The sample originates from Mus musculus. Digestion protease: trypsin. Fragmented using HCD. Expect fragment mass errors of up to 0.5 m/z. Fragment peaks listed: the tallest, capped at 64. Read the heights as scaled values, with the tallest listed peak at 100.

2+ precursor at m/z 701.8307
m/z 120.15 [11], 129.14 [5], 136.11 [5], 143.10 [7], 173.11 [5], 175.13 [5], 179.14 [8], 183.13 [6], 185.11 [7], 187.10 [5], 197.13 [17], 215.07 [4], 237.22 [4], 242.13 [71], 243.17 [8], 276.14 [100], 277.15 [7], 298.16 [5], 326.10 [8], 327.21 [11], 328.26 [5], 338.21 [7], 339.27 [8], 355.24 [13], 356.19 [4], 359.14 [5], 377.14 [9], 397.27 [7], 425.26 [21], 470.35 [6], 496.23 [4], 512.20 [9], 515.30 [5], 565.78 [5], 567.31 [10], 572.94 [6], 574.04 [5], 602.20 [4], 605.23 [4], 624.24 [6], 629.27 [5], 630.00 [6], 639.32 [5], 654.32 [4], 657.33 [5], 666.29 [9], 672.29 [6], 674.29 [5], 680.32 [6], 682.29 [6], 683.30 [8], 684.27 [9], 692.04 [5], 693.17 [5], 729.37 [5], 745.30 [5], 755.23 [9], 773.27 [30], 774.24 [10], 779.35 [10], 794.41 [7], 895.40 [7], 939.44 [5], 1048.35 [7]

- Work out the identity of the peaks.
  179.14 (y1); 276.14 (y2); 377.14 (y3); 624.24 (y5); 1048.35 (y9); 143.10 (b2); 242.13 (b3); 355.24 (b4); 680.32 (b7); 779.35 (b8); 359.14 (y3-H2O); 327.21 (a4); 356.19 (b4+i)

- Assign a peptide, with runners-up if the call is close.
  AAVIPPMVSC[+57.0215]TPC[+57.0215], probability 0.99

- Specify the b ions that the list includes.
  b2, b3, b4, b7 and b8.

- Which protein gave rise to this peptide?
  Nuclear receptor corepressor 1 (Ncor1, Q60974), residues 946 to 958.